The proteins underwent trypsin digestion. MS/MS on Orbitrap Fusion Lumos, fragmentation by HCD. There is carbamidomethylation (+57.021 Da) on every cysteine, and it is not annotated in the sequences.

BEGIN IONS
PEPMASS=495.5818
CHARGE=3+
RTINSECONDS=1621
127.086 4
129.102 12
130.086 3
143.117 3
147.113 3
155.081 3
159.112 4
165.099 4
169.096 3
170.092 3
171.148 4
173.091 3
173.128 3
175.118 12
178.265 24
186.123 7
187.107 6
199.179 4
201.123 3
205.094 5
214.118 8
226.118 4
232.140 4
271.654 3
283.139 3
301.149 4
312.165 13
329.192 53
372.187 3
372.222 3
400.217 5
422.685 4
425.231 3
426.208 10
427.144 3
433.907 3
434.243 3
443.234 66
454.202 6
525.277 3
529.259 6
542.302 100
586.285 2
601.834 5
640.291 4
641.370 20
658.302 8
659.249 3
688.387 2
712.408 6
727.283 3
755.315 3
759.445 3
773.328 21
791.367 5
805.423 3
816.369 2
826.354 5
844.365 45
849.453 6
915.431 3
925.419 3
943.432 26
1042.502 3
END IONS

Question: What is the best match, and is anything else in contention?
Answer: GKDVEEDAVVNPGR, probability 99%

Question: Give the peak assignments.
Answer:
ion	m/z
y_5	542.302
y_4	443.234
y_3	329.192
b_8	844.365
b_9	943.432
b_7	773.328
y_6	641.370
y_3-NH3	312.165
y_1	175.118
y_4-NH3	426.208
b_6	658.302
int(VN)	214.118
b_2	186.123
b_5	529.259
y_7	712.408
b_4	400.217
b_8-H2O	826.354
b_3	301.149
int(PG-CO)	127.086
y_3++	165.099
y_2	232.140
b_8++	422.685
b_6-H2O	640.291
y_5++	271.654
y_5-NH3	525.277
b_9-H2O	925.419
int(PG)	155.081
b_3-H2O	283.139
b_2-NH3	169.096
a_4	372.222
b_10	1042.502
b_7-H2O	755.315
a_8	816.369

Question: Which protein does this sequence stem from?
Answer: Receptor-type tyrosine-protein phosphatase zeta (PTPRZ1, A0A096MQ68, Papio anubis), residues 434 to 447.

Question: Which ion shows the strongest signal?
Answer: The peak at m/z 542.302 is the ion y_5, which here means the last 5 residues (VNPGR), charge 1+.

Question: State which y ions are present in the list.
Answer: y1, y2, y3, y4, y5, y6 and y7.